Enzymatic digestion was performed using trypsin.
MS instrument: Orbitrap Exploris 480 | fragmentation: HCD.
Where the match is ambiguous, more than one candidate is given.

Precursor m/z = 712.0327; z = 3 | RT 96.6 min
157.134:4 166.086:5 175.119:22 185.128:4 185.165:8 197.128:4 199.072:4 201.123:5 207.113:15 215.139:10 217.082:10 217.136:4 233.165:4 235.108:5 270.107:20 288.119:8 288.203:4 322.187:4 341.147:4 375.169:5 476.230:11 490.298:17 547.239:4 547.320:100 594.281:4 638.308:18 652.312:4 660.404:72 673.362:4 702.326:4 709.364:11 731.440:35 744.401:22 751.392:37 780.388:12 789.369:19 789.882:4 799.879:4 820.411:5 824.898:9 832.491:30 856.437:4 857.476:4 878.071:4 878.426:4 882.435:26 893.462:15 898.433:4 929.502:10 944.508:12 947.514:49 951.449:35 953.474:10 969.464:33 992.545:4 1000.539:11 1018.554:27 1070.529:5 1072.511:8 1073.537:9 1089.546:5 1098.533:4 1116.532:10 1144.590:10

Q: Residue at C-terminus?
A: R (arginine).

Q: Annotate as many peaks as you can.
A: y1 +R (175.119); y2 +I (288.203); y4 +TT (490.298); y5 +G (547.320); y6 +L (660.404); y7 +A (731.440); y8 +T (832.491); y9 +D (947.514); y10 +A (1018.554); b7 (638.308); b8 +L (751.392); b9 +M (882.435); b10 +S (969.464); b11 +F (1116.532); b14^2+ +ADT (702.326); y9-18 (929.502); y10-18 (1000.539); b10-18 (951.449); b10-18^2+ (476.230); internal AL-28 (157.134); internal AL (185.128); internal TI-18 (197.128); internal DT-18 (199.072); internal SF-28 (207.113); internal TI (215.139); internal DT (217.082); internal SF (235.108); internal ADT-18 (270.107); internal ADT (288.119)

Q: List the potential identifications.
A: GVVHGGMLMSFADTALGTTIR - confident

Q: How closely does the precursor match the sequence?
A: Against the calculated m/z of 712.0310, the error is +2.4 ppm.

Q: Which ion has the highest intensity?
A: For m/z 547.320, the assignment is y5: the last 5 residues (GTTIR), charge 1+.

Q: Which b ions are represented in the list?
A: b7, b8, b9, b10, b11 and b14.

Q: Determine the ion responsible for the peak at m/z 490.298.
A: The peak at m/z 490.298 comes from y4, that is, the last 4 residues (TTIR), charge 1+.